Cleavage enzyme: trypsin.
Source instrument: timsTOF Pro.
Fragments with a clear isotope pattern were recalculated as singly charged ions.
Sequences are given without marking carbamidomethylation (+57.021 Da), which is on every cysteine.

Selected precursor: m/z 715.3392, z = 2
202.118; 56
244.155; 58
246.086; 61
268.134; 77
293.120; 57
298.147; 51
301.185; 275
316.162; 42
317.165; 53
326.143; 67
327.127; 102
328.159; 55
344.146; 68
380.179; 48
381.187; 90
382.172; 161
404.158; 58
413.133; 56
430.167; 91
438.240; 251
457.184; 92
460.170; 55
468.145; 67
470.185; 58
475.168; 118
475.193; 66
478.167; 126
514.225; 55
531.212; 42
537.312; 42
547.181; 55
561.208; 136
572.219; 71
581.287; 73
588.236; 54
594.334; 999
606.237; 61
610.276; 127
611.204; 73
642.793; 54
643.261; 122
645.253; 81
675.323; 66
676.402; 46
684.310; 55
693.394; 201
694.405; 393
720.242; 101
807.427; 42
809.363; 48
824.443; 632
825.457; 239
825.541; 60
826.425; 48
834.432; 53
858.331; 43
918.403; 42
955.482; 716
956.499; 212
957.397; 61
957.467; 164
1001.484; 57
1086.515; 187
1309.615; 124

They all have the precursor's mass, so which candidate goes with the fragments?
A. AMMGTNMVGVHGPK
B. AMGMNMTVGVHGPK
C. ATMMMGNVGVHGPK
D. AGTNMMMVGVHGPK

D, sequence AGTNMMMVGVHGPK.

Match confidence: 0.99
Marked peaks: 301.185 y3, 438.240 y4, 537.312 y5, 594.334 y6, 693.394 y7, 824.443 y8, 955.482 y9, 1086.515 y10, 475.193 b5, 606.237 b6, 807.427 y8-17, 642.793 y12-17^2+, 326.143 b4-18, 327.127 b4-17, 457.184 b5-18, 588.236 b6-18, 720.242 b7-17, 202.118 a3, 404.158 internal GTNM